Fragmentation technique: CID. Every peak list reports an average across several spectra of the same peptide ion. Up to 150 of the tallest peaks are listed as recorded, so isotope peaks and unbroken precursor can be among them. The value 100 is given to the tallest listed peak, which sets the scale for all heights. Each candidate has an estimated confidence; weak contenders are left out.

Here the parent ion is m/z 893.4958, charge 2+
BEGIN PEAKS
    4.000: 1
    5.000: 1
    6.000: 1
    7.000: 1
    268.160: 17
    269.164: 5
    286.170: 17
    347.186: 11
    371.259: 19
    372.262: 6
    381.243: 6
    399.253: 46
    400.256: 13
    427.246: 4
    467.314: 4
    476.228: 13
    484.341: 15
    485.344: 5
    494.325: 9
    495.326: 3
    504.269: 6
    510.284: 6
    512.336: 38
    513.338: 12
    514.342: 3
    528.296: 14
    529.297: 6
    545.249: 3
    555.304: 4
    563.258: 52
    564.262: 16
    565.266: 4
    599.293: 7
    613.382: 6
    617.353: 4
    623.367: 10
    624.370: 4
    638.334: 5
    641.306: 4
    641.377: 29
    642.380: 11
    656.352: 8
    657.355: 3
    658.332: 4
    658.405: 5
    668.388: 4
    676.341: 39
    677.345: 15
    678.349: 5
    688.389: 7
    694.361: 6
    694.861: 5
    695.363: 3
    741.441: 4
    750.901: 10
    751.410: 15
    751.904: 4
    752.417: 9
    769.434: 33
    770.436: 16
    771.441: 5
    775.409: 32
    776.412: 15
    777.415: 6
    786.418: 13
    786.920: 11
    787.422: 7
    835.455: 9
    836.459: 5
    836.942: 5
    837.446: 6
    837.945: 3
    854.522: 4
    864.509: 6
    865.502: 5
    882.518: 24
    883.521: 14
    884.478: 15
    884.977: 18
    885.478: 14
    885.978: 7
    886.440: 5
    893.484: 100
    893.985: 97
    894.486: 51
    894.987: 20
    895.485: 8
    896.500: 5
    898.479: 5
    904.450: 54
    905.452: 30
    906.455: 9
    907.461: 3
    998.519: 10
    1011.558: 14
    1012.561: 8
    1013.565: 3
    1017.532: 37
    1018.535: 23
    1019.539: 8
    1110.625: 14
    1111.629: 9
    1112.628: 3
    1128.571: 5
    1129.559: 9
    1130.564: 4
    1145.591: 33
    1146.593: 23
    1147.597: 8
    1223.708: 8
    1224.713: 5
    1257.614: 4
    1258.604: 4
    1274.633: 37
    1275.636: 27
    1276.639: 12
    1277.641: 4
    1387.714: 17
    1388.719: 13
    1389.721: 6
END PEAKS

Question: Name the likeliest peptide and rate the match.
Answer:
1. LTALLEQLEVISEAEK (very high)

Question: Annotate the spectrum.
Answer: y3 = 347.186, y4 = 476.228, y5 = 563.258, y6 = 676.341, y7 = 775.409, y8 = 904.450, y9 = 1017.532, y10 = 1145.591, y11 = 1274.633, y12 = 1387.714, y12++ = 694.361, y13++ = 750.901, y14++ = 786.418, y15++ = 836.942, b3 = 286.170, b4 = 399.253, b5 = 512.336, b6 = 641.377, b7 = 769.434, b8 = 882.518, b9 = 1011.558, b10 = 1110.625, b11 = 1223.708, y5-H2O = 545.249, y6-H2O = 658.332, y8-H2O = 886.440, y10-NH3 = 1128.571, y11-NH3 = 1257.614, b3-H2O = 268.160, b4-H2O = 381.243, b5-H2O = 494.325, b6-H2O = 623.367, b8-H2O = 864.509, a4 = 371.259, a5 = 484.341, a6 = 613.382, a7 = 741.441, a8 = 854.522, precursor-H2O++ = 884.478, precursor-NH3++ = 884.977, precursor++ = 893.484, int. ALLE = 427.246, b3-H2O 13C = 269.164, a4 13C = 372.262, b4 13C = 400.256, a5 13C = 485.344, b5-H2O 13C = 495.326, b5 13C = 513.338, b5 13C2 = 514.342, y5 13C = 564.262, y5 13C2 = 565.266, b6-H2O 13C = 624.370, b6 13C = 642.380, y6 13C = 677.345, y6 13C2 = 678.349, y12++ 13C = 694.861, y12++ 13C2 = 695.363, y13++ 13C = 751.410, y13++ 13C2 = 751.904, b7 13C = 770.436, b7 13C2 = 771.441, y7 13C = 776.412, y7 13C2 = 777.415, y14++ 13C = 786.920, y14++ 13C2 = 787.422, y15++ 13C = 837.446, y15++ 13C2 = 837.945, b8-H2O 13C = 865.502, b8 13C = 883.521, precursor-NH3++ 13C = 885.478, precursor-NH3++ 13C2 = 885.978, precursor++ 13C = 893.985, precursor++ 13C2 = 894.486, precursor++ 13C3 = 894.987, y8 13C = 905.452, y8 13C2 = 906.455, y8 13C3 = 907.461, b9 13C = 1012.561, b9 13C2 = 1013.565, y9 13C = 1018.535, y9 13C2 = 1019.539, b10 13C = 1111.629, b10 13C2 = 1112.628, y10 13C = 1146.593, y10 13C2 = 1147.597, b11 13C = 1224.713, y11-NH3 13C = 1258.604, y11 13C = 1275.636, y11 13C2 = 1276.639, y11 13C3 = 1277.641, y12 13C = 1388.719, y12 13C2 = 1389.721

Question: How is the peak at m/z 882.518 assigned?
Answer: The ion observed at m/z 882.518 is b8. It represents the first 8 residues (LTALLEQL), charge 1+.

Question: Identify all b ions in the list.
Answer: b3, b4, b5, b6, b7, b8, b9, b10 and b11.